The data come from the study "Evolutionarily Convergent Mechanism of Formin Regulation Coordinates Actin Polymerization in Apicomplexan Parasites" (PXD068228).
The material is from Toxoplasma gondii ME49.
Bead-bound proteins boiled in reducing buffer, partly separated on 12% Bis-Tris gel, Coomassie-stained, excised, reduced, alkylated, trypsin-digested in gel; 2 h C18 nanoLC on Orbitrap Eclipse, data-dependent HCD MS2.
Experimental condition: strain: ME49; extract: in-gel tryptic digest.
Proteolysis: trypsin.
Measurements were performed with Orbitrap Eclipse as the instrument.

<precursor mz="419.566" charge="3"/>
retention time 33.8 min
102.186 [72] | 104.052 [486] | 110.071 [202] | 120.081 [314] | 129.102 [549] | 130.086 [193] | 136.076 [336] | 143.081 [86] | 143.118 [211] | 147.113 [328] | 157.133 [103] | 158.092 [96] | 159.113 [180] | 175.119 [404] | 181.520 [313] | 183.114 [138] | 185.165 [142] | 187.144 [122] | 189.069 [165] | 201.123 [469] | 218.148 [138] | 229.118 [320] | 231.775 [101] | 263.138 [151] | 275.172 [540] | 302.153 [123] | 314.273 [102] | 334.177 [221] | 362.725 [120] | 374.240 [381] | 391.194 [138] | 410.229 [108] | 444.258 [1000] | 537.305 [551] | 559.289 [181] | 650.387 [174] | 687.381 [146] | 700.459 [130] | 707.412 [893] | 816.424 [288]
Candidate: LDLVEKDPTAR [99%]
Modifications: none
Species: Toxoplasma gondii
Measured neutral mass: 1255.676 Da
Order not fixed by the main ion series: L1-D2, L3-V4, P8-A10
Fragment assignments:
102.186 [72] = unknown | 104.052 [486] = unknown | 110.071 [202] = unknown | 120.081 [314] = unknown | 129.102 [549] = unknown | 130.086 [193] = unknown | 136.076 [336] = unknown | 143.081 [86] = unknown | 143.118 [211] = unknown | 147.113 [328] = unknown | 157.133 [103] = unknown | 158.092 [96] = y1-NH3 | 159.113 [180] = unknown | 175.119 [404] = y1 | 181.520 [313] = unknown | 183.114 [138] = unknown | 185.165 [142] = unknown | 187.144 [122] = unknown | 189.069 [165] = unknown | 201.123 [469] = a2 | 218.148 [138] = unknown | 229.118 [320] = b2 | 231.775 [101] = unknown | 263.138 [151] = unknown | 275.172 [540] = unknown | 302.153 [123] = unknown | 314.273 [102] = unknown | 334.177 [221] = unknown | 362.725 [120] = unknown | 374.240 [381] = unknown | 391.194 [138] = unknown | 410.229 [108] = unknown | 444.258 [1000] = y4 | 537.305 [551] = unknown | 559.289 [181] = y5 | 650.387 [174] = unknown | 687.381 [146] = y6 | 700.459 [130] = unknown | 707.412 [893] = unknown | 816.424 [288] = y7